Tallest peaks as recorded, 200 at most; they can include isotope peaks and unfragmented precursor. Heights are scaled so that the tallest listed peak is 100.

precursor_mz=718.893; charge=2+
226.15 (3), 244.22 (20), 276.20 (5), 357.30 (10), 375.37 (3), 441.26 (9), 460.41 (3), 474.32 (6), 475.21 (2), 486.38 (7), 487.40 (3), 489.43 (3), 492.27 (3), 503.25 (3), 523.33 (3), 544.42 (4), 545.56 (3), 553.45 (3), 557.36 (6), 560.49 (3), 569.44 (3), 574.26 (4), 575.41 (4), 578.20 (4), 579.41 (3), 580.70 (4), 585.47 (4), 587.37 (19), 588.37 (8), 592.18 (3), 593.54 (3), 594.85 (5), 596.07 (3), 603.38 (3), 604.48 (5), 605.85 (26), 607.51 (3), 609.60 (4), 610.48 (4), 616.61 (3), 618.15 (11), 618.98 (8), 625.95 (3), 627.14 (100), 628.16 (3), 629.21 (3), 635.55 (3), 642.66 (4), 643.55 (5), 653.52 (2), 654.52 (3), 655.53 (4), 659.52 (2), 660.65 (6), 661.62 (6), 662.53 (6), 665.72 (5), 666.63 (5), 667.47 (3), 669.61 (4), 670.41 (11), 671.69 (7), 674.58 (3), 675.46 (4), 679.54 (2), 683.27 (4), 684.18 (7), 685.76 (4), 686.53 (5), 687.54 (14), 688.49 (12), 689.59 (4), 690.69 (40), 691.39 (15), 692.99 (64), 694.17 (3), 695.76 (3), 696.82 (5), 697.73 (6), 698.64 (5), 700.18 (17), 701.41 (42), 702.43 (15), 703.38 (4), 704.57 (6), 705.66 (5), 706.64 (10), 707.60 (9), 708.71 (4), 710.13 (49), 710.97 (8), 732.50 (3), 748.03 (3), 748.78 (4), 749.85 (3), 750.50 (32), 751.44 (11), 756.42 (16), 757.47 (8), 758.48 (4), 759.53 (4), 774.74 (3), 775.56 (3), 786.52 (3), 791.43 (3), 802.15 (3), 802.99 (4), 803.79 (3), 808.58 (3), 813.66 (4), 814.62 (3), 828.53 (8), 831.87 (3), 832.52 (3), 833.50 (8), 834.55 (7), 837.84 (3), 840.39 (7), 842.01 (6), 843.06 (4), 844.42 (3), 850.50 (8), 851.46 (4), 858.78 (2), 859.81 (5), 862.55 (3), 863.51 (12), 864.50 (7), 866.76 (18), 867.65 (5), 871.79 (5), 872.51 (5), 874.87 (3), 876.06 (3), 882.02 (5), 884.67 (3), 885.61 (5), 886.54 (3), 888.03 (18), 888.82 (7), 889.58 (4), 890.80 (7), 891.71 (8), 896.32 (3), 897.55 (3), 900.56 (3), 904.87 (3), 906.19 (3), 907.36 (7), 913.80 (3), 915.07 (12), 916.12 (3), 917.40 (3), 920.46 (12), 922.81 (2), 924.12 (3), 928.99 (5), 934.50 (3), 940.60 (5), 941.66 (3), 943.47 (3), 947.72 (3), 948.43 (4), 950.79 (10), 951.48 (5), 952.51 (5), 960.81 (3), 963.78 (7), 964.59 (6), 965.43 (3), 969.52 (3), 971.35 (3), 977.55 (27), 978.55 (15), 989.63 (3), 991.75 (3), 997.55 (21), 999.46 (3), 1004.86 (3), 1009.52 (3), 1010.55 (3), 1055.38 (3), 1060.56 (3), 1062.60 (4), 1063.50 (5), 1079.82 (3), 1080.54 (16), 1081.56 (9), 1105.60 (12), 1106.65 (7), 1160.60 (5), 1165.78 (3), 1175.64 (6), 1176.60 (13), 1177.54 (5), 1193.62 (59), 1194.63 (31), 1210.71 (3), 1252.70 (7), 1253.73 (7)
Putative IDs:
  AIFQNLYTEIPK | 0.99
PTMs: none | Elemental formula: C68H105N15O19 | Calculated monoisotopic mass: 1435.7711 Da | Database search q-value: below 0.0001 | Neutral mass: 1435.771 Da | Residues the ladder does not order: A1-I2, P11-K12
Ions assigned: y10^2 = 627.14, b10 = 1193.62, parent-H2O^2 = 710.13, y6 = 750.50, b10 M+1 = 1194.63, y8 = 977.55, y2 = 244.22, y5 = 587.37, b9 = 1080.54, y8 M+1 = 978.55, b6 = 687.54, b10-NH3 = 1176.60, y9 = 1105.60, y7 = 863.51, y6 M+1 = 751.44, b6-NH3 = 670.41, y3 = 357.30, b9 M+1 = 1081.56, b7-NH3 = 833.50, b7 = 850.50, y5 M+1 = 588.37, y10 = 1252.70, y9 M+1 = 1106.65, y7 M+1 = 864.50, y4 = 486.38, b10-H2O = 1175.64, b8 = 951.48, b10-NH3 M+1 = 1177.54, b9-NH3 = 1063.50, b7 M+1 = 851.46, b8-NH3 = 934.50

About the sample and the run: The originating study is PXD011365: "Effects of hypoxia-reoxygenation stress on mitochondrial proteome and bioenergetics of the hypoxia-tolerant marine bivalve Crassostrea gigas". Species: Magallana gigas. Sample details: material: gill mitochondria; extract: phosphoprotein-enriched mitochondrial proteins. For digestion, trypsin was used. Fragment masses are of low resolution, good to about 0.5 m/z.